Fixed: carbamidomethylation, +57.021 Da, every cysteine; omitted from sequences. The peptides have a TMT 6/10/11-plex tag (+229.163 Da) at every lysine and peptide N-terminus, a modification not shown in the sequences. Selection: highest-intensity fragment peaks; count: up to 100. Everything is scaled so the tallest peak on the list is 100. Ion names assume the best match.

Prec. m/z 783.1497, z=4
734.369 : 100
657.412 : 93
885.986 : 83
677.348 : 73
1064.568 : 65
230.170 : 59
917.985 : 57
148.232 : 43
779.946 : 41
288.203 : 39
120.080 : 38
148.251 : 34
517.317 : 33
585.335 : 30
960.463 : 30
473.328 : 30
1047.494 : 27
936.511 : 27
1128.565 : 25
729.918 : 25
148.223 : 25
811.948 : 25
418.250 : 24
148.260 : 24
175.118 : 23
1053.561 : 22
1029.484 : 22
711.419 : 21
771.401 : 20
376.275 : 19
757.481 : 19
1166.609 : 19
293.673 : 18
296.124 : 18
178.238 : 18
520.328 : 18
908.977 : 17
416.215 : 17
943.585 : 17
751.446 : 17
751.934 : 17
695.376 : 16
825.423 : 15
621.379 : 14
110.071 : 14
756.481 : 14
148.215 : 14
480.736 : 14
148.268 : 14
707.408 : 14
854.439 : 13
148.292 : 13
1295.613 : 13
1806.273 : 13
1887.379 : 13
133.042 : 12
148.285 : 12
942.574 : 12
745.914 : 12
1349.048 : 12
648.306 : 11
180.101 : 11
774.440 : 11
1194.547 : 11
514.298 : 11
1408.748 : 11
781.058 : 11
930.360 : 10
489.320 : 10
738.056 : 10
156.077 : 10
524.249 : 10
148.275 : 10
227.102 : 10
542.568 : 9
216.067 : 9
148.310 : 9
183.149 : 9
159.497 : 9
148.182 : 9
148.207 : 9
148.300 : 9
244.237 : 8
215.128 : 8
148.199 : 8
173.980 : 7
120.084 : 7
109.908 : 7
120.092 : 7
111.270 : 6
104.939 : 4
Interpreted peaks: 175.118 is y1 +R, 288.203 is y2 +L, 514.298 is y4 +PE, 585.335 is y5 +A, 771.401 is y7 +GE, 1128.565 is y10 +PLM[+15.9949], 811.948 is y12(2+) +HK, 917.985 is y14(2+) +PD, 418.250 is b2 +ST, 517.317 is b3 +V, 677.348 is b4 +C, 734.369 is b5 +G, 960.463 is b7 +PE, 1047.494 is b8 +S, 1295.613 is b10 +FT, 738.056 is b16(3+), 854.439 is y8-CH4SO, 1064.568 is y10-CH4SO, 779.946 is y12-CH4SO(2+), 885.986 is y14-CH4SO(2+), 908.977 is y14-H2O(2+), 1029.484 is b8-H2O, 489.320 is a3, 707.408 is int(PDHK), 110.071 is immonium H, 120.080 is immonium F, 133.042 is immonium C(cam), 230.170 is intact tag
Leading candidate: STVCGPESFTPDHKPLM[+15.9949]GEAPELR
Certainty: very high, 99%
Mods: oxidation on M17 | Chemical formula: C130[13C]8H219N33[15N]2O43S2 | Calculated mass: 3128.5677 Da | Error: +0.7 ppm | Share of listed intensity explained: 49% | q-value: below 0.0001 | Protein's organism: Felis catus | Residues whose order the peaks leave open: S1-T2, P6-E7, F9-T10, P11-D12, H13-K14, P15-L16, G18-E19, P21-E22

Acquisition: The sample material stems from Felis catus. Digested with trypsin. Which instrument? Orbitrap Fusion Lumos.